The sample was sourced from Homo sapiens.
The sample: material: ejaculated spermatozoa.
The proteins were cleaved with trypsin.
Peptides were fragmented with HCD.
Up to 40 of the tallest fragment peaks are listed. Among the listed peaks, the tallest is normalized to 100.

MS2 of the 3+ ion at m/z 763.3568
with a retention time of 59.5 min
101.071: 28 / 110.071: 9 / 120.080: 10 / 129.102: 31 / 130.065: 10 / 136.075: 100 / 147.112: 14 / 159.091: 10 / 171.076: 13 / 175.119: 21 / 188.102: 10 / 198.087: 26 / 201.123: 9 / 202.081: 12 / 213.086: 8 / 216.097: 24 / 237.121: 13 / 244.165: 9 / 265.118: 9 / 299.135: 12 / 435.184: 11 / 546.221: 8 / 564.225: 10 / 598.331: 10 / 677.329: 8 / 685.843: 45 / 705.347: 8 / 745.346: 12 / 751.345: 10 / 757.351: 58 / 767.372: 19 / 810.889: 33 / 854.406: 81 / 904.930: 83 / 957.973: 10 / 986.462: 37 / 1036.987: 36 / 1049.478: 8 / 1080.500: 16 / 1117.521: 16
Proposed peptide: QSTYTSSYPRPPLC(cam)AMSWR
Match confidence: 0.99
Close rivals: none
Chemical formula: C100H150N28O30S2
Theoretical neutral mass: 2287.0514 Da
Backbone bonds with an ion: 10 of 18
Observed mass: 2287.049 Da
Labelled peaks: 136.075 -> immonium Y | 904.930 -> y15++ | 854.406 -> y14++ | 757.351 -> p-H2O+++ | 685.843 -> y11++ | 986.462 -> y16++ | 1036.987 -> y17++ | 810.889 -> y13++ | 101.071 -> a1 | 198.087 -> b2-H2O | 216.097 -> b2 | 175.119 -> y1 | 767.372 -> y12++ | 1080.500 -> y18++ | 1117.521 -> y9 | 237.121 -> internal TY-CO | 299.135 -> b3-H2O | 435.184 -> internal SSYP | 188.102 -> a2 | 159.091 -> immonium W | 564.225 -> b5-NH3 | 265.118 -> internal TY | 677.329 -> y11-NH3++